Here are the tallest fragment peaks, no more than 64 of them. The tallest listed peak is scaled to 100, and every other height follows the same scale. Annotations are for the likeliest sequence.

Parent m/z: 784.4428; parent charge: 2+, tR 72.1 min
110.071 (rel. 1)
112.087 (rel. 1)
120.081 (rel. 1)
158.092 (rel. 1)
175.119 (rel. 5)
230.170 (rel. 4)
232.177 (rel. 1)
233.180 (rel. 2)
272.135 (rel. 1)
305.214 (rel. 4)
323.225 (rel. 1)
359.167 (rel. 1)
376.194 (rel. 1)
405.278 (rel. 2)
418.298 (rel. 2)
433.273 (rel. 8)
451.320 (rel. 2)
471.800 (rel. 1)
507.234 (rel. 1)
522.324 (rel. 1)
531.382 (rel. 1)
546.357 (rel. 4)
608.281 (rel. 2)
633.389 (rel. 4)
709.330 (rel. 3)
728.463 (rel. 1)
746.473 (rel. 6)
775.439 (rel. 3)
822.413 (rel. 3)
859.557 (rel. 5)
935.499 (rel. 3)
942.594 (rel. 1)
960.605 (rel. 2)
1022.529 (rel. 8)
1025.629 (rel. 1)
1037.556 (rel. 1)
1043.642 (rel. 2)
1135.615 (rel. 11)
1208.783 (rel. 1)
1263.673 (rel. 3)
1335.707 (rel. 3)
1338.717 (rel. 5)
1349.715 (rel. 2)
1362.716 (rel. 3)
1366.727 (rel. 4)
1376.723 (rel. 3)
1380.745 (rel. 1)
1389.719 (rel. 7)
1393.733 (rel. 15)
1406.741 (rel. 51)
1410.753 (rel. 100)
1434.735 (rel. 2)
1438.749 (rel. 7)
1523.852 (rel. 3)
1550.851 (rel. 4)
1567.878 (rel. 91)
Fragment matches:
immonium R-NH3 112.087
y1-NH3 158.092
y1 175.119
y2-NH3 272.135
whole tag 305.214
y3-NH3 359.167
y3 376.194
a1 405.278
b1 433.273
y4 507.234
b2 546.357
y5 608.281
b3 633.389
y6 709.330
b4-H2O 728.463
b4 746.473
p-H2O++ 775.439
y7 822.413
b5 859.557
y8 935.499
b6-H2O 942.594
b6 960.605
y9 1022.529
b7-H2O 1043.642
y10 1135.615
p 1567.878
Best candidate: (+304.21)-QLSLLTTMSNR
Posterior probability: 99%
Competing matches: none
Intensity explained: 43%; Bond coverage: 9 of 10; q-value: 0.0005; Source protein: Vitamin D-binding protein (Gc, A0A8I5ZW66); Observed mass: 1566.871 Da

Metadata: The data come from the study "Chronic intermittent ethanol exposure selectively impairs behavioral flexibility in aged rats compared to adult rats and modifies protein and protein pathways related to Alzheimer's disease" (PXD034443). Sample species: Rattus norvegicus. Experimental condition: material: hippocampus; time: aged (70 weeks old at start); tmt mix: ethanol gavage and water gavage rats; fraction: 5. Proteolysis was carried out with trypsin. Run on Q Exactive HF.